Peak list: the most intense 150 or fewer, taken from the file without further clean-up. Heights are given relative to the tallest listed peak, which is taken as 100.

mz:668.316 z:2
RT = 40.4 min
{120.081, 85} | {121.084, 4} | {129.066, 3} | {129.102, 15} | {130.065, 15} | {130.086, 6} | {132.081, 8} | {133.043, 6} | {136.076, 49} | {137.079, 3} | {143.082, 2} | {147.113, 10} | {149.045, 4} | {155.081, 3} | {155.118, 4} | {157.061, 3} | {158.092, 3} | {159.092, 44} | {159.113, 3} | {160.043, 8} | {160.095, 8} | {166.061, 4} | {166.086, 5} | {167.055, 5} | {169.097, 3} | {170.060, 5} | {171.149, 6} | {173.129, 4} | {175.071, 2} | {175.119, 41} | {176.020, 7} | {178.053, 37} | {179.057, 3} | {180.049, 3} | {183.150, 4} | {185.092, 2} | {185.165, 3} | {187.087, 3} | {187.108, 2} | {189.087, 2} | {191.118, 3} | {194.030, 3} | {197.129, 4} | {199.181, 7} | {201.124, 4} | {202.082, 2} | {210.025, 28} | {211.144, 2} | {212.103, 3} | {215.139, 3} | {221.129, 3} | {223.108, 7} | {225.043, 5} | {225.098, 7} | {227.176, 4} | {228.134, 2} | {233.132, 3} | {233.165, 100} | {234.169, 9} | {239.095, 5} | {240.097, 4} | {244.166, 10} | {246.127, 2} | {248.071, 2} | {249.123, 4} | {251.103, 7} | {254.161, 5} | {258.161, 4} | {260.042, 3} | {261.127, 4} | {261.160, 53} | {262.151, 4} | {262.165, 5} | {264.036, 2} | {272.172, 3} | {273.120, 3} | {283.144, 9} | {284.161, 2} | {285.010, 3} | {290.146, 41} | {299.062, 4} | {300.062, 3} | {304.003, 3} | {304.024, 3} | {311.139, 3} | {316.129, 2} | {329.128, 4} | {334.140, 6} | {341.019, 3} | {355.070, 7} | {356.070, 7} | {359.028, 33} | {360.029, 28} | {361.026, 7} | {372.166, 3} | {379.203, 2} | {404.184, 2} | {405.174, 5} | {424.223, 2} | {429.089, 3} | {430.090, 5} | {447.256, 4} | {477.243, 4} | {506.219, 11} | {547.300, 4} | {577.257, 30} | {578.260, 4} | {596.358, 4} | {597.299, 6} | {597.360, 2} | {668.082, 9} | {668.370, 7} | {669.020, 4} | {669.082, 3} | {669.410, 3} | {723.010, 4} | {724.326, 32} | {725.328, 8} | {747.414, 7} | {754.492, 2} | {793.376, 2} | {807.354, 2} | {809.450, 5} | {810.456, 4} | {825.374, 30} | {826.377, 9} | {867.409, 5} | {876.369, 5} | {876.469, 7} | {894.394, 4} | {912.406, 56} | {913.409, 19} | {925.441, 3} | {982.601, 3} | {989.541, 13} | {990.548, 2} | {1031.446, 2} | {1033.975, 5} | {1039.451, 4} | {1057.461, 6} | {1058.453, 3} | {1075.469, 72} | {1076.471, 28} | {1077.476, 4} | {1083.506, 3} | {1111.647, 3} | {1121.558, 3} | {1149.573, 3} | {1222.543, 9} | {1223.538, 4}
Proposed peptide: LFYSTFATDDR
Confidence: confident
Close rivals: nothing close
Formula: C61H86N14O20 | Monoisotopic mass: 1334.6143 Da | Cleavages seen: 10 of 10 | Protein: Enoyl-CoA hydratase, mitochondrial (ECHS1, P30084) | Protein positions: 262-272 | Organism: Homo sapiens | Measured neutral mass: 1334.617 Da
Peak identities: 175.119 is y1 +R; 290.146 is y2 +D; 405.174 is y3 +D; 506.219 is y4 +T; 577.257 is y5 +A; 724.326 is y6 +F; 825.374 is y7 +T; 912.406 is y8 +S; 1075.469 is y9 +Y; 1222.543 is y10 +F; 261.160 is b2 +LF; 424.223 is b3 +Y; 158.092 is y1-17; 273.120 is y2-17; 404.184 is y7-18(2+); 894.394 is y8-18; 1057.461 is y9-18; 233.165 is a2; 189.087 is ST internal; 221.129 is TF-28 internal; 223.108 is YS-28 internal; 249.123 is TF internal; 251.103 is YS internal; 283.144 is FY-28 internal; 311.139 is FY internal; 120.081 is imm(F); 136.076 is imm(Y); 121.084 is imm(F) isotope; 137.079 is imm(Y) isotope; 234.169 is a2 isotope; 262.165 is b2 isotope; 578.260 is y5 isotope; 725.328 is y6 isotope; 826.377 is y7 isotope; 913.409 is y8 isotope; 1076.471 is y9 isotope; 1077.476 is y9 2nd isotope; 1223.538 is y10 isotope

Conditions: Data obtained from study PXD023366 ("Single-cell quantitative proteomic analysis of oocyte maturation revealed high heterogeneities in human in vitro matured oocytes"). The sample originates from Homo sapiens. Experimental condition: material: oocyte (single cell); time: metaphase II; treatment: in vivo maturation. Proteolysis: trypsin. The peptide ions were fragmented by HCD; the mass spectrometer was Q Exactive HF.